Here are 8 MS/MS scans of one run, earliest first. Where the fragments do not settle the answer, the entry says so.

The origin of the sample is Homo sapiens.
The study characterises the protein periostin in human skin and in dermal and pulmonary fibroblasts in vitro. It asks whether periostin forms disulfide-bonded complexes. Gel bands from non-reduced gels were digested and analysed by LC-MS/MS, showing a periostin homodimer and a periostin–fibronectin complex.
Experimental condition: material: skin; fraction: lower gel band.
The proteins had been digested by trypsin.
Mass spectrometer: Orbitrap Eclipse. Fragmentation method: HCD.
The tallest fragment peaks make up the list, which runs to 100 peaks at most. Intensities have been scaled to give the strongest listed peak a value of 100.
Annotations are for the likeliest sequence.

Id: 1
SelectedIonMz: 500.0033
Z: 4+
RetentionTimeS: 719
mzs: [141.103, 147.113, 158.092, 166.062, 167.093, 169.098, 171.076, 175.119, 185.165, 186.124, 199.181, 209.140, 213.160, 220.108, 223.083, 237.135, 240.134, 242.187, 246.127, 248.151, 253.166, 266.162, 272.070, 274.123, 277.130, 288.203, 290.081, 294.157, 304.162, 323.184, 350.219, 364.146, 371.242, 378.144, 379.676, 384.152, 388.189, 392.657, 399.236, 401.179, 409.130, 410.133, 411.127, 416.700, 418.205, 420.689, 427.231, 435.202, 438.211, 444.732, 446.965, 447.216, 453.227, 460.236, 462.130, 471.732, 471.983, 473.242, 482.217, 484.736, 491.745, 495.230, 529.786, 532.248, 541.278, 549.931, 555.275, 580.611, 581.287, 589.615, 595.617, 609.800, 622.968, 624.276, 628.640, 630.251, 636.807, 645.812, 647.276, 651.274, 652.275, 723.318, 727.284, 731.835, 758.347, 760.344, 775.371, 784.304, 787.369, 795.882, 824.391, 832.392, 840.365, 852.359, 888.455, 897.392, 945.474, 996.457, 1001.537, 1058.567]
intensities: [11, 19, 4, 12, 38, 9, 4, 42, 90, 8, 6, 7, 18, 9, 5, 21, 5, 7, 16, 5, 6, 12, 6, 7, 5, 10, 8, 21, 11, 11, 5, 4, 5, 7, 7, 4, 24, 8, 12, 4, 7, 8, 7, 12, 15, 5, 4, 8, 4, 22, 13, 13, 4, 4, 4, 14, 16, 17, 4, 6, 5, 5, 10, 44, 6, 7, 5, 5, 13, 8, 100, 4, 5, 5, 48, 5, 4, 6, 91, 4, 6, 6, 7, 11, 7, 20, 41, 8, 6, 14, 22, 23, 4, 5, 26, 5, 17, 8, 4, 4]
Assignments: {"158.092": "y_1-NH3", "175.119": "y_1", "185.165": "a_2", "209.140": "internal VH-CO", "213.160": "b_2", "237.135": "internal VH", "242.187": "internal LK", "246.127": "internal C(cam)I-CO", "272.070": "internal EC(cam)-H2O", "274.123": "internal C(cam)I", "290.081": "internal EC(cam)", "304.162": "y_2", "323.184": "internal HK(cam)", "350.219": "b_3", "379.676": "y_6-NH3^2", "388.189": "y_6^2", "401.179": "y_3-NH3", "418.205": "y_3", "444.732": "y_7^2", "446.965": "y_14^4", "447.216": "y_14^4 13C", "462.130": "internal GDEC(cam)", "471.732": "y_15^4", "471.983": "y_15^4 13C", "495.230": "internal HK(cam)GD", "532.248": "y_4", "549.931": "y_13^3", "555.275": "b_9^2", "581.287": "y_9^2", "595.617": "y_14^3", "628.640": "y_15^3", "630.251": "y_5-NH3", "636.807": "y_10-H2O^2", "645.812": "y_10^2", "647.276": "y_5", "723.318": "y_12-NH3^2", "731.835": "y_12^2", "758.347": "y_6-NH3", "775.371": "y_6", "824.391": "y_13^2", "888.455": "y_7", "996.457": "b_8", "1001.537": "y_8"}
Possible sequences:
1. IVHK(cam)GDEC(cam)ILKDNNER | very low
2. IVHKGD(cam)EC(cam)ILKDNNER | very low
3. IVHKGDE(cam)C(cam)ILKDNNER | very low
4. IVH(cam)KGDEC(cam)ILKDNNER | very low

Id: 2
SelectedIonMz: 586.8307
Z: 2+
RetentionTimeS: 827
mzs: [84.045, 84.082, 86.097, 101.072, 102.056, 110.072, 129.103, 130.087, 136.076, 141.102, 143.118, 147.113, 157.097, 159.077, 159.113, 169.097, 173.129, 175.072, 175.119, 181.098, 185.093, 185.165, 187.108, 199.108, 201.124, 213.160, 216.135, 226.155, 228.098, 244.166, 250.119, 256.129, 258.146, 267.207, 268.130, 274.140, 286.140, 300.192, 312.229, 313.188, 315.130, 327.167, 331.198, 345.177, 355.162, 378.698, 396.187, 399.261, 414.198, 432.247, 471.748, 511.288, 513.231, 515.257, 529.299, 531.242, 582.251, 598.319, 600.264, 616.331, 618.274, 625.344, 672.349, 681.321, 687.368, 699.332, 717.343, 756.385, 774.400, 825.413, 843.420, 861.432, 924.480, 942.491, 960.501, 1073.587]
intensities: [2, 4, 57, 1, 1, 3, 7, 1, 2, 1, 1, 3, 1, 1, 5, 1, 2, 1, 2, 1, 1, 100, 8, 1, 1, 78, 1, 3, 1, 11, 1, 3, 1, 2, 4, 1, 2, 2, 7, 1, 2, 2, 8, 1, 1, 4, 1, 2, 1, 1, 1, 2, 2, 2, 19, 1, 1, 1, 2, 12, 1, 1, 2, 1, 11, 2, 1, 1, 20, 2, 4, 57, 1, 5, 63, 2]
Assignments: nothing assigned
Possible sequences: no confident match

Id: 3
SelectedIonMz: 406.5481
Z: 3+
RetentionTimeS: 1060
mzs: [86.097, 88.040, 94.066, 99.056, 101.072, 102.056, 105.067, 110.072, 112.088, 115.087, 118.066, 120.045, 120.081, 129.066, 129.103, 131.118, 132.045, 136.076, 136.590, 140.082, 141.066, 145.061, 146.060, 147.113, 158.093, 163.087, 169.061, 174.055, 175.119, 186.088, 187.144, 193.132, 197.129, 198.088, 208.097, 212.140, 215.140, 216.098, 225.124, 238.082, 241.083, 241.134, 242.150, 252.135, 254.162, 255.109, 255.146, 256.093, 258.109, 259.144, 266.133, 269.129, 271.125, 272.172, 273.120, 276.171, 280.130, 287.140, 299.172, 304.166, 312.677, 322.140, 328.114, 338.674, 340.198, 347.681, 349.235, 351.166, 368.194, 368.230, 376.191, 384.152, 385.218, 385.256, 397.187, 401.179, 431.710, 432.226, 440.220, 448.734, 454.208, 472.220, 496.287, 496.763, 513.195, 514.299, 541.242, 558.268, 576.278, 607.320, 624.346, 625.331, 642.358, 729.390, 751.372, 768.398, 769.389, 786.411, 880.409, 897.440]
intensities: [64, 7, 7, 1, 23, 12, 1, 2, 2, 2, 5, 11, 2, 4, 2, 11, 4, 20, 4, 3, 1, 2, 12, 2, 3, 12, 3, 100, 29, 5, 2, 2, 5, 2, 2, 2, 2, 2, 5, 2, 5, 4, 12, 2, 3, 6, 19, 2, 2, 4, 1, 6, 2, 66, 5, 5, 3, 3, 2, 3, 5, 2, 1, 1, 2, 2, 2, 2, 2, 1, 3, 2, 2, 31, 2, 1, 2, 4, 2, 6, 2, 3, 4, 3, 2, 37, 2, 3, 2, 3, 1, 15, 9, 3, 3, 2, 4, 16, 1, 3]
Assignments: {"86.097": "immonium L/I", "101.072": "immonium Q", "102.056": "immonium E", "112.088": "immonium R-NH3", "136.590": "y_2^2", "145.061": "internal GS", "158.093": "y_1-NH3", "163.087": "a_1", "175.119": "y_1", "186.088": "internal QG", "193.132": "y_3^2", "198.088": "internal SQ-H2O", "216.098": "internal SQ", "242.150": "internal LQ", "254.162": "y_2-H2O", "255.109": "internal QGS-H2O", "255.146": "y_2-NH3", "258.109": "internal QE", "272.172": "y_2", "273.120": "internal QGS", "276.171": "a_2", "299.172": "internal LQG", "304.166": "b_2", "312.677": "y_5-H2O^2", "368.230": "y_3-NH3", "385.256": "y_3", "401.179": "internal QGSQ", "432.226": "b_3", "448.734": "y_8-H2O^2", "472.220": "b_4-NH3", "496.287": "y_4-H2O", "514.299": "y_4", "558.268": "b_5-H2O", "576.278": "b_5", "624.346": "y_5-H2O", "625.331": "y_5-NH3", "642.358": "y_5", "729.390": "y_6", "768.398": "y_7-H2O", "769.389": "y_7-NH3", "786.411": "y_7", "897.440": "y_8-NH3"}
Possible sequences:
1. W(kyn)LQGSQELPR | fairly high
Calculated monoisotopic mass: 1216.6200 Da | Bond coverage: 8 of 9 | Residues whose order the peaks leave open: W1-L2

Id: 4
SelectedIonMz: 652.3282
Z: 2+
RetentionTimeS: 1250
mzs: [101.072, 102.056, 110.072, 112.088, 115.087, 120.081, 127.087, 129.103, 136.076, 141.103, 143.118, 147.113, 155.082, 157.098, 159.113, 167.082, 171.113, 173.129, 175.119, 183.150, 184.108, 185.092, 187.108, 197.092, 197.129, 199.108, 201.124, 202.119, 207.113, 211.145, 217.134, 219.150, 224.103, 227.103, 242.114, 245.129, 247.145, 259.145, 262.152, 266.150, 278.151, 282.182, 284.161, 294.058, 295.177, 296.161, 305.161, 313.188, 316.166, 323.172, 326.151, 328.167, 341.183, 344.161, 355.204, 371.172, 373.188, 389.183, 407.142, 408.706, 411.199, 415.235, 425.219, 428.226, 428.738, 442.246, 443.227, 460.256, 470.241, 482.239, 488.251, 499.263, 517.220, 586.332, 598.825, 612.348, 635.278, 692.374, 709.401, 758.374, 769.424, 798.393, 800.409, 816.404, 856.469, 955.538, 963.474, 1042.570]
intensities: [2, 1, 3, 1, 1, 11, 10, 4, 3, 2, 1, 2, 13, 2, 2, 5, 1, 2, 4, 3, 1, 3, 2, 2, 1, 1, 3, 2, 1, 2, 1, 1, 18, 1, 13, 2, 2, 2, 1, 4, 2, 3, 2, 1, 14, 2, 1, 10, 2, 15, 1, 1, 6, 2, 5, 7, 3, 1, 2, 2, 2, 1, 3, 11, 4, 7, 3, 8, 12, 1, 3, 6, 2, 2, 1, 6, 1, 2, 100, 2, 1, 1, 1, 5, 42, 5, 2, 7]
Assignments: {"112.088": "immonium R-NH3", "120.081": "immonium F", "127.087": "a_2", "155.082": "b_2", "175.119": "y_1", "224.103": "b_3-H2O", "242.114": "b_3", "262.152": "y_2", "266.150": "internal PSV-H2O", "282.182": "internal PLA", "284.161": "internal PSV", "313.188": "a_4", "323.172": "b_4-H2O", "341.183": "b_4", "408.706": "y_7^2", "460.256": "a_5", "470.241": "b_5-H2O", "482.239": "y_8^2", "488.251": "b_5", "517.220": "y_4-H2O", "769.424": "b_8", "798.393": "y_7-H2O", "816.404": "y_7", "963.474": "y_8"}
Possible sequences:
1. GPSVFPLAP(ox)C(cam)SR | medium

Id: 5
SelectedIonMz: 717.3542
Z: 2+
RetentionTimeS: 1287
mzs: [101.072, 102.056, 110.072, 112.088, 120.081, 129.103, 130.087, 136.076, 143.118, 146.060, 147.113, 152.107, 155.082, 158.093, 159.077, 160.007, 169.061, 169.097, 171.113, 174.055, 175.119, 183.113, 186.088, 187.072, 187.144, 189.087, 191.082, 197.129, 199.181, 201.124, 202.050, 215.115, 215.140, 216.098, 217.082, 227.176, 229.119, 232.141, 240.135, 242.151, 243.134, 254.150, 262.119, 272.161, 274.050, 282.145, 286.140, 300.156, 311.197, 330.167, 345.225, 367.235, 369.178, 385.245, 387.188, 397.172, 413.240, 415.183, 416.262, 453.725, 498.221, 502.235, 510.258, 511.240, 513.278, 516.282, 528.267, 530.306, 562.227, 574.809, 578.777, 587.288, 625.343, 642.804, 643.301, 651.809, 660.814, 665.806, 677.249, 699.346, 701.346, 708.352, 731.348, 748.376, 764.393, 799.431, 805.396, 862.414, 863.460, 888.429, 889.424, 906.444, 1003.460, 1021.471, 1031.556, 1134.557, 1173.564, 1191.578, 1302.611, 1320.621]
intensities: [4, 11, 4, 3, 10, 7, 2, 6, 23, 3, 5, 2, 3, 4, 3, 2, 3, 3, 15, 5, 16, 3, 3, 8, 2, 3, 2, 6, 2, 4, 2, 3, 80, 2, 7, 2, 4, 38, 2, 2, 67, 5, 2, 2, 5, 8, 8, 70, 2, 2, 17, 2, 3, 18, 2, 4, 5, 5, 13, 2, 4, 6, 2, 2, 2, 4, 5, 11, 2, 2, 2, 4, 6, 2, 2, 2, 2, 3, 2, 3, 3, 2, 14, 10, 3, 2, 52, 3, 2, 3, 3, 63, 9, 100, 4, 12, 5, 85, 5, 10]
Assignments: {"102.056": "immonium E", "112.088": "immonium R-NH3", "143.118": "internal GL-CO", "158.093": "y_1-NH3", "159.077": "internal TG", "169.061": "internal EG-H2O", "171.113": "internal GL", "175.119": "y_1", "186.088": "internal NA", "187.072": "internal EG", "189.087": "internal DT-CO", "201.124": "internal LD-CO", "215.115": "y_2-NH3", "215.140": "a_2", "217.082": "internal DT", "229.119": "internal LD", "232.141": "y_2", "242.151": "internal ALG", "243.134": "b_2", "272.161": "a_3", "282.145": "b_3-H2O", "286.140": "internal GLD", "300.156": "b_3", "330.167": "internal LDT", "345.225": "y_3", "385.245": "a_4", "387.188": "internal GLDT", "413.240": "b_4", "415.183": "internal EGLD", "416.262": "y_4", "453.725": "y_8^2", "502.235": "y_9-H2O^2", "510.258": "b_5-H2O", "511.240": "y_9^2", "513.278": "y_5-NH3", "528.267": "b_5", "530.306": "y_5", "587.288": "y_11-H2O^2", "651.809": "y_12-H2O^2", "660.814": "y_12^2", "708.352": "parent-H2O^2", "731.348": "y_6-NH3", "748.376": "y_6", "805.396": "y_7", "888.429": "y_8-H2O", "889.424": "y_8-NH3", "906.444": "y_8", "1003.460": "y_9-H2O", "1021.471": "y_9", "1134.557": "y_10", "1173.564": "y_11-H2O", "1191.578": "y_11", "1302.611": "y_12-H2O", "1320.621": "y_12"}
Possible sequences:
1. LEGLDTGW(diox)NALGR | fairly high
Calculated monoisotopic mass: 1432.6947 Da | Bond coverage: 12 of 12 | Residues whose order the peaks leave open: none

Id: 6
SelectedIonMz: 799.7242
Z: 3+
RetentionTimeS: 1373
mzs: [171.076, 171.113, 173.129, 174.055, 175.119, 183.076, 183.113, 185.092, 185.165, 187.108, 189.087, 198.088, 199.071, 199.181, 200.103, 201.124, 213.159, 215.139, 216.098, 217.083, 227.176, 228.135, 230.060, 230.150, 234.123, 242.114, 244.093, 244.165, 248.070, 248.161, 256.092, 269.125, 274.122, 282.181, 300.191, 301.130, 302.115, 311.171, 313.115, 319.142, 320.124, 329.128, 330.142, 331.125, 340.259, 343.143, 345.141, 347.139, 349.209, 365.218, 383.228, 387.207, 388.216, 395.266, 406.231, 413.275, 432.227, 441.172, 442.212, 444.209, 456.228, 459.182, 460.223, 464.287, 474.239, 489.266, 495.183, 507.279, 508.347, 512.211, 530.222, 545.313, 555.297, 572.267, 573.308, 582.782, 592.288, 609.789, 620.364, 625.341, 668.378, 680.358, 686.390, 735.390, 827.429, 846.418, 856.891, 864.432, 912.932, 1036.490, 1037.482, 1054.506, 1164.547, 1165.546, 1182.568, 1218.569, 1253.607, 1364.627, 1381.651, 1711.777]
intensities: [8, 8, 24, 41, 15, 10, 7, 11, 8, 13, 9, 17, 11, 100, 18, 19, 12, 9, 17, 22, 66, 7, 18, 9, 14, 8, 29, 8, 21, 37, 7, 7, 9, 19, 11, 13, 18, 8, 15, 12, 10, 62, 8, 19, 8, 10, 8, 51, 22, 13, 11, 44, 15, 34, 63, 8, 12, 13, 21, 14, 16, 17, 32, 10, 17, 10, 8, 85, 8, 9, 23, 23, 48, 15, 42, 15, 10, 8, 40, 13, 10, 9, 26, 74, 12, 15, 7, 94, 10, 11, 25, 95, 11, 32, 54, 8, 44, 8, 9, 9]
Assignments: {"171.113": "internal IG", "185.165": "internal VI-CO", "187.108": "internal SV", "189.087": "internal TD-CO", "198.088": "internal GGT-H2O", "199.071": "internal TD-H2O", "199.181": "a_2", "200.103": "internal QA", "213.159": "internal VI", "215.139": "internal IT", "216.098": "internal GGT", "217.083": "internal TD", "227.176": "b_2", "228.135": "internal IGG", "230.060": "internal C(cam)S-H2O", "230.150": "y_2-H2O", "244.093": "internal DQ", "248.070": "internal C(cam)S", "248.161": "y_2", "274.122": "internal LC(cam)", "282.181": "internal SVI-H2O", "300.191": "internal SVI", "302.115": "internal W(kyn)E-H2O", "319.142": "internal QW(kyn)", "320.124": "internal W(kyn)E", "329.128": "internal C(cam)SV-H2O", "331.125": "internal GGTD", "345.141": "internal TDQ", "347.139": "internal C(cam)SV", "349.209": "y_3", "387.207": "b_3", "388.216": "y_4-H2O", "406.231": "y_4", "456.228": "b_4-H2O", "460.223": "internal LC(cam)SV", "474.239": "b_4", "489.266": "y_5-H2O", "507.279": "y_5", "545.313": "a_5", "555.297": "b_5-H2O", "573.308": "b_5", "582.782": "y_10-H2O^2", "620.364": "y_6", "668.378": "b_6-H2O", "686.390": "b_6", "735.390": "y_7", "846.418": "y_8-H2O", "864.432": "y_8", "912.932": "y_17^2", "1036.490": "y_9-H2O", "1037.482": "y_9-NH3", "1054.506": "y_9", "1164.547": "y_10-H2O", "1165.546": "y_10-NH3", "1182.568": "y_10", "1253.607": "y_11", "1364.627": "y_12-NH3", "1381.651": "y_12", "1711.777": "y_16"}
Possible sequences:
1. LLC(cam)SVIGGTDQAQW(kyn)EDITGTTK | fairly high
Calculated monoisotopic mass: 2396.1530 Da | Bond coverage: 16 of 21 | Residues whose order the peaks leave open: G7-D10, T21-K22

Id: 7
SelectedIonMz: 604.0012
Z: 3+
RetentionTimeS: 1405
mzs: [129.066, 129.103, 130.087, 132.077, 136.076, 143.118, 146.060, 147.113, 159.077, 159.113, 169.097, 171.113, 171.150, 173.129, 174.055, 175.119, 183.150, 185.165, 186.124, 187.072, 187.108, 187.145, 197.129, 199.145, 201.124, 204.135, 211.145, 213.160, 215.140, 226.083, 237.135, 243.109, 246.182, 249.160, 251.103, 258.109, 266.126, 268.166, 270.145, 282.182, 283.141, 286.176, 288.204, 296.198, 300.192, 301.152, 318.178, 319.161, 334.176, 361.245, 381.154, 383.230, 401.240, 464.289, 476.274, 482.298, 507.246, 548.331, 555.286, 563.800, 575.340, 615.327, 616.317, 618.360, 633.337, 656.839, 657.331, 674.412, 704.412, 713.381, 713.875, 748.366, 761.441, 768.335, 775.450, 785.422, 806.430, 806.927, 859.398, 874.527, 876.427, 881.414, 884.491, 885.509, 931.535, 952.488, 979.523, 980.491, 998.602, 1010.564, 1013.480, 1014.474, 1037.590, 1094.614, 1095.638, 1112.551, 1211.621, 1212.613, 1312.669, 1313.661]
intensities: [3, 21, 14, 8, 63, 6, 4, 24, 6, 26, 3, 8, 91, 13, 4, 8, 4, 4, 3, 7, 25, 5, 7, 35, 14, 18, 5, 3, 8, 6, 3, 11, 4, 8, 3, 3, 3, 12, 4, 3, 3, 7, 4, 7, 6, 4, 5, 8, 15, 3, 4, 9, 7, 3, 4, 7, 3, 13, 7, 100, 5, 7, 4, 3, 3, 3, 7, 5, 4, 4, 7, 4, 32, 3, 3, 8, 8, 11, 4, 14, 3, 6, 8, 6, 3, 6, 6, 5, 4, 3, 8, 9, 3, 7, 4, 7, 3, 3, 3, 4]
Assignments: {"129.103": "y_1-H2O", "130.087": "y_1-NH3", "147.113": "y_1", "171.150": "a_2", "186.124": "y_2-H2O", "187.108": "y_2-NH3", "199.145": "b_2", "204.135": "y_2", "268.166": "b_3-H2O", "282.182": "internal SVL-H2O", "286.176": "b_3", "300.192": "internal SVL", "301.152": "y_3-NH3", "318.178": "y_3", "381.154": "internal HQD", "401.240": "internal SVLT", "507.246": "y_8^2", "616.317": "y_5-NH3", "633.337": "y_5", "656.839": "y_11^2", "713.381": "y_12^2", "748.366": "y_6", "806.430": "y_14^2", "806.927": "y_14^2 13C", "859.398": "y_7-NH3", "876.427": "y_7", "1013.480": "y_8", "1112.551": "y_9", "1211.621": "y_10", "1312.669": "y_11", "1313.661": "y_11 13C"}
Possible sequences:
1. VVSVLTVVHQDW(ox)LNGK | medium

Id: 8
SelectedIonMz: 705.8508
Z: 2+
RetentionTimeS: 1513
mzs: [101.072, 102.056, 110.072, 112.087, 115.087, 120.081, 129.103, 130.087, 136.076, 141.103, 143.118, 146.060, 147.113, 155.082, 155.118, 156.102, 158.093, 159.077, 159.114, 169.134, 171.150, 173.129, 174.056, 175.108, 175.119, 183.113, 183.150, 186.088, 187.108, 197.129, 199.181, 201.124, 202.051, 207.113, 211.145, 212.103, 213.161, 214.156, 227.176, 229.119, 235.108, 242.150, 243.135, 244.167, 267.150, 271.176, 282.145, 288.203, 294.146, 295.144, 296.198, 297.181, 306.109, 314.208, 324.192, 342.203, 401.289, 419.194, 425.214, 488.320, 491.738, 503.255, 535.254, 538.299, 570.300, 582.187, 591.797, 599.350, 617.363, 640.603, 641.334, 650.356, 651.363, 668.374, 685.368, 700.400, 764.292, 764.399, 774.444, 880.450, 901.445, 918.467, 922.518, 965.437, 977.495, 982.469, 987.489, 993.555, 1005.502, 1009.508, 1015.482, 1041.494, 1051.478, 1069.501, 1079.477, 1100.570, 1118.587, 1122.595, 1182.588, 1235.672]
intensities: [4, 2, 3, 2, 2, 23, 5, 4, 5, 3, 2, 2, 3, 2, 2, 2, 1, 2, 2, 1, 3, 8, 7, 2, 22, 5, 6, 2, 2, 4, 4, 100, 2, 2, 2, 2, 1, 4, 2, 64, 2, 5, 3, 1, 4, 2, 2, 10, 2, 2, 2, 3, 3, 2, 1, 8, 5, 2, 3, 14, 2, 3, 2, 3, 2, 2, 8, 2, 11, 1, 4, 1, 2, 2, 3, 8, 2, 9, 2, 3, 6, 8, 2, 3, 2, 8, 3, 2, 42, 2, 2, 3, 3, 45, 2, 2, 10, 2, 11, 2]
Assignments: {"102.056": "immonium E", "112.087": "immonium R-NH3", "158.093": "y_1-NH3", "175.119": "y_1", "199.181": "internal LL-CO", "201.124": "a_2", "227.176": "internal LL", "229.119": "b_2", "271.176": "y_2-NH3", "288.203": "y_2", "306.109": "internal SW(diox)", "314.208": "a_3", "324.192": "b_3-H2O", "342.203": "b_3", "401.289": "y_3", "419.194": "internal LSW(diox)", "488.320": "y_4", "491.738": "y_7^2", "503.255": "y_8-CH4SO^2", "535.254": "y_8^2", "582.187": "internal SW(diox)M(ox)E", "591.797": "y_9^2", "599.350": "y_5-H2O", "617.363": "y_5", "700.400": "y_6-CH4SO", "764.399": "y_6", "918.467": "y_7-CH4SO", "965.437": "y_7-NH3", "982.469": "y_7", "1005.502": "y_8-CH4SO", "1069.501": "y_8", "1118.587": "y_9-CH4SO", "1182.588": "y_9"}
Possible sequences:
1. DLLSW(diox)M(ox)ESIIR | fairly high
Calculated monoisotopic mass: 1409.6861 Da | Bond coverage: 9 of 10 | Residues whose order the peaks leave open: D1-L2